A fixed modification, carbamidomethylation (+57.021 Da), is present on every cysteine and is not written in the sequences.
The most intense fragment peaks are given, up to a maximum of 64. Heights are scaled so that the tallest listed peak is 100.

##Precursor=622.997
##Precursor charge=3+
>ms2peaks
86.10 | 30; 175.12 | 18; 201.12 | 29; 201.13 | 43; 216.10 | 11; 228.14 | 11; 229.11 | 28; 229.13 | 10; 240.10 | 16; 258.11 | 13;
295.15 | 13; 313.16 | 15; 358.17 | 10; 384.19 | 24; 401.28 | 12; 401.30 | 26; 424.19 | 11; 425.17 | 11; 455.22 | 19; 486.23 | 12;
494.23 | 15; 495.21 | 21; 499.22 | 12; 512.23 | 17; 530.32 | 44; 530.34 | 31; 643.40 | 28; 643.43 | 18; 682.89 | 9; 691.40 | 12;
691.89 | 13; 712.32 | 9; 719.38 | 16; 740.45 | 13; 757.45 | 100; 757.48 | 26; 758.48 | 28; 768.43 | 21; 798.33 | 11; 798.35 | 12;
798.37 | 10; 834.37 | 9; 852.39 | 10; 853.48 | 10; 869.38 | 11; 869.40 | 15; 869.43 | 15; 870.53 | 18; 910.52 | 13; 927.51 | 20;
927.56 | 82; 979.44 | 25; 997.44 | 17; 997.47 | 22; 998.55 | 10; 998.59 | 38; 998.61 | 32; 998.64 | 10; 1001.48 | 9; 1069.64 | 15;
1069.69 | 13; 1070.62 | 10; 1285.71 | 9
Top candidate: DLEQPSQAAGINLEIIR
How sure: confident, 99%
Share of listed intensity explained: 48%
Protein match: Inverted formin-2 (INF2, Q27J81)
Protein positions: 821-837
Peaks accounted for:
- y1, 175.12
- y3, 401.30
- y4, 530.32
- y5, 643.43
- y6, 757.45
- y7, 870.53
- y8, 927.56
- y9, 998.61
- y10, 1069.64
- y13^2, 691.40
- b7, 798.37
- b8, 869.40
- b10, 997.47
- y8-NH3, 910.52
- y13-NH3^2, 682.89
- b8-NH3, 852.39
- b10-H2O, 979.44
- a2, 201.13
- int. SQ, 216.10
- int. IN, 228.14
- int. SQAA, 358.17
- int. PSQA, 384.19
- Imm-L/I, 86.10

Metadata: The specimen is from Homo sapiens. Protein cleavage by trypsin. The measurements were made on TripleTOF 5600.